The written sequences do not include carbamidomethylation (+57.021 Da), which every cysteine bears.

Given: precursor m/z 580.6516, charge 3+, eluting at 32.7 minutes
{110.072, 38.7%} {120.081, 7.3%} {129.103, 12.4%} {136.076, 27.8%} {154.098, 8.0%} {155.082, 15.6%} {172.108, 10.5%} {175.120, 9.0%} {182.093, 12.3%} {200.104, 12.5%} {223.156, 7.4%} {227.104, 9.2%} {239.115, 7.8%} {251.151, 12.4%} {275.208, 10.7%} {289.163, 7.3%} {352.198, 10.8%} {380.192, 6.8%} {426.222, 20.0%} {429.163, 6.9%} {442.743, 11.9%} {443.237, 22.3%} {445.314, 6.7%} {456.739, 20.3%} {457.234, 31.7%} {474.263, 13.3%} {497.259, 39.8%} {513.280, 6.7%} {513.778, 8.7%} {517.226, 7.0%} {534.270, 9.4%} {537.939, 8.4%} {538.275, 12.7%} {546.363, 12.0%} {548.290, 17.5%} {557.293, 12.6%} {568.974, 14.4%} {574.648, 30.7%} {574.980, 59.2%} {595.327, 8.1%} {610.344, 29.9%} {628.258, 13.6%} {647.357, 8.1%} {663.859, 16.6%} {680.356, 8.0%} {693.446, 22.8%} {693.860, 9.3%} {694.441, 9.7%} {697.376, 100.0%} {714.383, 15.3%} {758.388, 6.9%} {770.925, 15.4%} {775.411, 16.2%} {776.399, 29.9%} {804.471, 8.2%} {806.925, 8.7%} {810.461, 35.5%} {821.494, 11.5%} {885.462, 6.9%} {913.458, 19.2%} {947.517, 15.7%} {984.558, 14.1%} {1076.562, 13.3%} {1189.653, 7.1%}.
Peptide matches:
1. QALTHLEHLSLAHNR	very high
Modifications: none
Molecular formula: C75H122N26O22
Calculated monoisotopic mass: 1738.9227 Da
Error: +5.9 ppm
Protein's organism: Homo sapiens
Precursor neutral mass: 1738.933 Da
Order taken from the database: Q1-A2
Fragment ions: [(110.07, "H immonium"), (172.11, "a2"), (175.12, "y1"), (182.09, "b2-H2O"), (200.10, "b2"), (223.16, "int(HL-CO)"), (239.12, "int(TH)"), (251.15, "int(HL)"), (289.16, "y2"), (352.20, "int(LTH)"), (380.19, "int(HLE)"), (426.22, "y3"), (456.74, "b8-H2O²⁺"), (457.23, "b8-NH3²⁺"), (474.26, "y8²⁺"), (497.26, "y4"), (513.28, "b9-H2O²⁺"), (513.78, "b9-NH3²⁺"), (534.27, "b5-NH3"), (557.29, "b10-NH3²⁺"), (574.65, "precursor-H2O³⁺"), (574.98, "precursor-NH3³⁺"), (595.33, "y10²⁺"), (610.34, "y5"), (647.36, "b6-NH3"), (663.86, "y11²⁺"), (680.36, "y6-NH3"), (697.38, "y6"), (714.38, "y12²⁺"), (770.93, "y13²⁺"), (775.41, "b7-H2O"), (776.40, "b7-NH3"), (810.46, "y7"), (913.46, "b8-NH3"), (947.52, "y8"), (1076.56, "y9"), (1189.65, "y10")]

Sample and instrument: organism=Homo sapiens. For these spectra the fragmentation method was HCD.